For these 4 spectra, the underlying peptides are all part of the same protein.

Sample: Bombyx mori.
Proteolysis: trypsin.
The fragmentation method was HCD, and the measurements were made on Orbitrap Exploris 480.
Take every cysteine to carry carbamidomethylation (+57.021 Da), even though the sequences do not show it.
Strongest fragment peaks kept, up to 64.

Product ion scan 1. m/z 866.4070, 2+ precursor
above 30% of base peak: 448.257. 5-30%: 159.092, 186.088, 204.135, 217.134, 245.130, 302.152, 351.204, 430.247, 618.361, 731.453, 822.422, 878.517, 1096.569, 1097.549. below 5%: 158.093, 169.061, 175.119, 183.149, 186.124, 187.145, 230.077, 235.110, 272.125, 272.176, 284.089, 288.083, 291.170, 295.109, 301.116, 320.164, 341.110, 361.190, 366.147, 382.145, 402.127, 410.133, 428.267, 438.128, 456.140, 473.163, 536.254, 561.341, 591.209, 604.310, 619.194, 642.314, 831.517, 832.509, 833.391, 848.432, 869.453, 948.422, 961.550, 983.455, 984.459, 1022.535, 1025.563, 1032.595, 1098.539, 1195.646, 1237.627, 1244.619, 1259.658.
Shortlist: {"ANDGDYAM(ox)FLGIPFGK": 0.99}
Marked peaks: 448.26 y4, 204.14 y2, 351.20 y3, 618.36 y6, 186.09 b2, 217.13 internal PF-CO, 302.15 internal PFG, 878.52 y8, 731.45 y7, 430.25 y4-H2O, 245.13 internal PF, 169.06 b2-NH3, 1032.60 y10-CH4SO, 1025.56 y9, 301.12 b3, 230.08 internal ND, 186.12 y2-H2O, 561.34 y5, 341.11 b4-NH3, 295.11 internal M(ox)F, 288.08 internal DGD, 456.14 b5-NH3, 961.55 y9-CH4SO, 473.16 b5, 402.13 internal NDGD, 619.19 b6-NH3, 284.09 b3-NH3, 235.11 internal YA, 366.15 internal AM(ox)F, 382.15 internal YAM(ox), 158.09 a2, 1259.66 y11

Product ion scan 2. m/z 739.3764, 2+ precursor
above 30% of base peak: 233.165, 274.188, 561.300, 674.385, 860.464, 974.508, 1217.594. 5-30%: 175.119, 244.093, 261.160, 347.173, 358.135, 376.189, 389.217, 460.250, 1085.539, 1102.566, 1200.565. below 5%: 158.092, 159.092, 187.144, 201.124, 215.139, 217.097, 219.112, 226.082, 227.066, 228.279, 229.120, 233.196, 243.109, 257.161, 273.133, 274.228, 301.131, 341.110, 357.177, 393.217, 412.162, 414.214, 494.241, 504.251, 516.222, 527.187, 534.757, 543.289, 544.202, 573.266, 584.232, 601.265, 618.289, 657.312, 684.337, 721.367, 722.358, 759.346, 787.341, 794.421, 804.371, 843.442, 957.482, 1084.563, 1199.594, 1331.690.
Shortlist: {"FIDQNWITADVR": 0.99}
Marked peaks: 274.19 y2, 233.17 a2, 1217.59 y10, 674.39 y6, 561.30 y5, 974.51 y8, 860.46 y7, 175.12 y1, 261.16 b2, 1102.57 y9, 244.09 internal DQ, 1085.54 y9-NH3, 376.19 b3, 1200.57 y10-NH3, 460.25 y4, 358.14 internal DQN, 389.22 y3, 504.25 b4, 159.09 Imm-W, 301.13 internal NW, 357.18 internal IDQ, 158.09 y1-NH3, 257.16 y2-NH3, 804.37 b6, 243.11 internal QN, 273.13 internal NW-CO, 414.21 internal NWI, 957.48 y8-NH3, 618.29 b5, 187.14 internal IT-CO, 787.34 b6-NH3, 601.27 b5-NH3, 1084.56 y9-H2O, 843.44 y7-NH3, 215.14 internal IT, 1199.59 y10-H2O, 229.12 internal ID, 543.29 y5-H2O, 201.12 internal ID-CO

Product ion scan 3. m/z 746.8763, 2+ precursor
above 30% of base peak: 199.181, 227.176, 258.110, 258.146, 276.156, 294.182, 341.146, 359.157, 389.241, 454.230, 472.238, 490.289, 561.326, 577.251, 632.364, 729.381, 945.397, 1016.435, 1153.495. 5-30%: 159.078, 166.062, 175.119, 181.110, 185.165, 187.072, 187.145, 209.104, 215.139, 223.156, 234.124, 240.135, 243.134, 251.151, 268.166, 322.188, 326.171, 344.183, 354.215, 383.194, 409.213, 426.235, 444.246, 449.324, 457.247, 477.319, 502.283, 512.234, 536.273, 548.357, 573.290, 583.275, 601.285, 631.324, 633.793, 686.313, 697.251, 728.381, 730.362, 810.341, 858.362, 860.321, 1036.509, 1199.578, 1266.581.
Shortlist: {"LIIHASGDNDYFK": 0.99}
Marked peaks: 1016.44 y9, 199.18 a2, 577.25 y10^2, 945.40 y8, 227.18 b2, 1153.50 y10, 294.18 y2, 1036.51 b10, 457.25 y3, 477.32 b4, 858.36 y7, 686.31 y5, 449.32 a4, 633.79 y11^2, 322.19 internal IHA, 1266.58 y11, 1199.58 b11, 548.36 b5

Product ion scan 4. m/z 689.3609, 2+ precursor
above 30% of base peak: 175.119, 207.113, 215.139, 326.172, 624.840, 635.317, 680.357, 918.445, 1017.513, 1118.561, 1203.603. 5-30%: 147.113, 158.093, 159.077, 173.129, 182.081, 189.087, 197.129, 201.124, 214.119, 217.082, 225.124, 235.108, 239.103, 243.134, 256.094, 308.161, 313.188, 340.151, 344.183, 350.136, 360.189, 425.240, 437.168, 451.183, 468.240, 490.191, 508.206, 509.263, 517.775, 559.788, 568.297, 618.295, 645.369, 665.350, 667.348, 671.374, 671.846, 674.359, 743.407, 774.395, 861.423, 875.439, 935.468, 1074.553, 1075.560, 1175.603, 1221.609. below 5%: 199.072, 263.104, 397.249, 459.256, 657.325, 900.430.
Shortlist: {"ELTVGSRPFSER": 0.99}
Marked peaks: 175.12 y1, 680.36 prec-H2O^2, 918.45 y8-NH3, 215.14 a2, 624.84 y11^2, 1203.60 b11, 635.32 y5, 207.11 internal FS-CO, 1118.56 y10-NH3, 1017.51 y9-NH3, 326.17 b3-H2O, 243.13 b2, 235.11 internal FS, 217.08 internal SE, 344.18 b3, 1175.60 a11, 173.13 internal TV-CO, 743.41 b7, 861.42 y7-NH3, 568.30 y10^2, 225.12 b2-H2O, 158.09 y1-NH3, 425.24 b4-H2O, 517.78 y9^2, 201.12 internal TV, 1075.56 b10 isotope, 559.79 y10-NH3^2, 935.47 y8, 1074.55 b10, 189.09 internal SE-CO, 509.26 y9-NH3^2, 468.24 y8^2, 618.30 y5-NH3, 774.40 y6-NH3, 199.07 internal SE-H2O

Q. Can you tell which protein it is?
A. Carboxylic ester hydrolase (100169705, B3GEF6).

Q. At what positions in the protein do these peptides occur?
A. ANDGDYAMFLGIPFGK (43-58), FIDQNWITADVR (306-317), LIIHASGDNDYFK (334-346), ELTVGSRPFSER (516-527).

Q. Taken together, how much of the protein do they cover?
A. Of 550 residues, they cover 53 (10%).